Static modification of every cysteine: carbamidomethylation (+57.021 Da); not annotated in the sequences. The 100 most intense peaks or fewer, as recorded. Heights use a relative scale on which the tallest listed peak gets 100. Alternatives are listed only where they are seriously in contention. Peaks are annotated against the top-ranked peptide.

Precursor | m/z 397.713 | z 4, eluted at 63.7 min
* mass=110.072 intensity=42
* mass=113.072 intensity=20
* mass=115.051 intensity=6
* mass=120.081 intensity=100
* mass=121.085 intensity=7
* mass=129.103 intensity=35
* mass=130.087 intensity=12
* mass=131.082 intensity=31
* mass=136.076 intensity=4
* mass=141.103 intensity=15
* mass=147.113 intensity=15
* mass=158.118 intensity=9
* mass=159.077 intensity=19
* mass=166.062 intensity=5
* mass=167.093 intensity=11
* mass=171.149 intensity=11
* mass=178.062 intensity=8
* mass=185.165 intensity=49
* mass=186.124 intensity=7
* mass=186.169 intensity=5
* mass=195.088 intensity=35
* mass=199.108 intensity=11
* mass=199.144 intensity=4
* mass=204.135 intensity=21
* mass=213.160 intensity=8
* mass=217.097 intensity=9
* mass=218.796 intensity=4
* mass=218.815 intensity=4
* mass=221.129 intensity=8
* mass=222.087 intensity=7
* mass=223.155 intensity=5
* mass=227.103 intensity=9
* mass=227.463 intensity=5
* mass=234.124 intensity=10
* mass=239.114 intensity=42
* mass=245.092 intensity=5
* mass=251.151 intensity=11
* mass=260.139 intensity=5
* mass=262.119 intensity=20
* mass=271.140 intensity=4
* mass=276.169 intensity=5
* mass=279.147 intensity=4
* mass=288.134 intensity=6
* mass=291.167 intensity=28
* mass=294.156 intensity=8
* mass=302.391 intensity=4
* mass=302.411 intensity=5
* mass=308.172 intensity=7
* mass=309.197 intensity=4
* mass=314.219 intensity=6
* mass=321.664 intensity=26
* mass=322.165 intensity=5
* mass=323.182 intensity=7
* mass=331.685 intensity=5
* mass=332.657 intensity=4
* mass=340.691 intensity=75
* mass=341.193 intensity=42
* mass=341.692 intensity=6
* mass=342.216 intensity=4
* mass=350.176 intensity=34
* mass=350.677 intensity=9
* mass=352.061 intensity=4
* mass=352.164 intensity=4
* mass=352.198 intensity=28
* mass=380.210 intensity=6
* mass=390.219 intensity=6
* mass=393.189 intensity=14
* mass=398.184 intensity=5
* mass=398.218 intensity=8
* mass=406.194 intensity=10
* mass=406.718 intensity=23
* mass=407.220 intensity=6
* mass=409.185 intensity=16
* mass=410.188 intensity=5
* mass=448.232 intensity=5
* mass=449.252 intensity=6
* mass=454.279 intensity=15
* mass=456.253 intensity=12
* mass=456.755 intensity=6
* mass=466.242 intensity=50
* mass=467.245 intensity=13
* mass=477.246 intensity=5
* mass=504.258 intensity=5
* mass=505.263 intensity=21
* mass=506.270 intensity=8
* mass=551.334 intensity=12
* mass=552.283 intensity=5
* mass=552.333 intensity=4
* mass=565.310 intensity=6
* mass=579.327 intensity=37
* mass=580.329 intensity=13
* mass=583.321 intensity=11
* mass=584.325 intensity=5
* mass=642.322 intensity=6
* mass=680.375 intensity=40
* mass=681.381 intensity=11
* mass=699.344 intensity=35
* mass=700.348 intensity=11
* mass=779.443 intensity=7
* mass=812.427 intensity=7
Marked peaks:
147.113,y1 +K
204.135,y2 +G
454.279,y4 +LH
583.321,y5 +E
680.375,y6 +P
340.691,y6^2+
227.463,y6^3+
779.443,y7 +V
159.077,b2 +GT
129.103,y1-18
130.087,y1-17
186.124,y2-18
323.182,y3-18
565.310,y5-18
331.685,y6-18^2+
288.134,b3-18
131.082,a2
308.172,internal LHG
409.185,internal FNF
477.246,internal PELH
504.258,internal NFK(gg)
110.072,imm. H
120.081,imm. F
121.085,imm. F 13C
341.193,y6^2+ 13C
341.692,y6^2+ 13C2
410.188,internal FNF 13C
584.325,y5 13C
681.381,y6 13C
Best match: GTFNFK(gg)VPELHGK
Confidence: 0.99
Could also be: -
Matched intensity: 40% | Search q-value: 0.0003 | Protein: Embigin (EMB, Q6PCB8) | Protein's organism: Homo sapiens | Precursor neutral mass: 1586.823 Da | Order taken from the database: G1-T2, F3-K6, L10-H11

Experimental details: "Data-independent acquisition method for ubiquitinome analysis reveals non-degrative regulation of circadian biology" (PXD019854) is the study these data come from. The sample was sourced from Homo sapiens. Experimental condition: strain: U2OS; material: cells; treatment: MG132 (proteasome inhibitor); dose: 10 µM; time: 4 h; medium: DMEM with 10% fetal bovine serum; extract: diGly (K-ε-GG) antibody enrichment; fraction: pool P2. The digest was prepared with trypsin. Fragmentation was carried out by HCD, with Q Exactive as the instrument.